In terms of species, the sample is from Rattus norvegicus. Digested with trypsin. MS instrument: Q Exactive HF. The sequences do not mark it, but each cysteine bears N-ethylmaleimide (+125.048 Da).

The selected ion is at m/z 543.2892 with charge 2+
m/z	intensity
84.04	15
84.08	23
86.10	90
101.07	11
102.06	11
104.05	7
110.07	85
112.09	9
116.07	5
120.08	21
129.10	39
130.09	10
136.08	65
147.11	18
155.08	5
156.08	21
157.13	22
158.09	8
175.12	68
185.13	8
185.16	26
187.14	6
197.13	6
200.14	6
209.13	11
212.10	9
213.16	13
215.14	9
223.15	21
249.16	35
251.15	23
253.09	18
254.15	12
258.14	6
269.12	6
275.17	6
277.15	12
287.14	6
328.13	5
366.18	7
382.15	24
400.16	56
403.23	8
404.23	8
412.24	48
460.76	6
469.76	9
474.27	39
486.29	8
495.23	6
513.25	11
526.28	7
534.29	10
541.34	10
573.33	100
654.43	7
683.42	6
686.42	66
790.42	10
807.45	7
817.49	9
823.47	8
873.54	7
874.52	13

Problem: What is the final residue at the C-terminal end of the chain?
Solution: R, arginine.

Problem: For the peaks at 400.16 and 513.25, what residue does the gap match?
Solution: Spacing 113.09 -> leucine or isoleucine (L/I), residue mass 113.08.

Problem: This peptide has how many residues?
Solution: Length: 9 residues.

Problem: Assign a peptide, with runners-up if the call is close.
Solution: FDHLVAVER, confident

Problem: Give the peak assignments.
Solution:
ion	m/z
y1	175.12
y3	403.23
y4	474.27
y5	573.33
y6	686.42
y7	823.47
y7++	412.24
y8++	469.76
b3	400.16
b4	513.25
y1-NH3	158.09
y2-NH3	287.14
b3-H2O	382.15
b4-H2O	495.23
p-H2O++	534.29
int(LV-CO)	185.16
int(LV)	213.16
int(HL-CO)	223.15
int(HL)	251.15
int(DH)	253.09
int(DHL)	366.18
imm(E-H2O)	84.04
imm(L/I)	86.10
imm(E)	102.06
imm(H)	110.07
imm(R-NH3)	112.09
imm(F)	120.08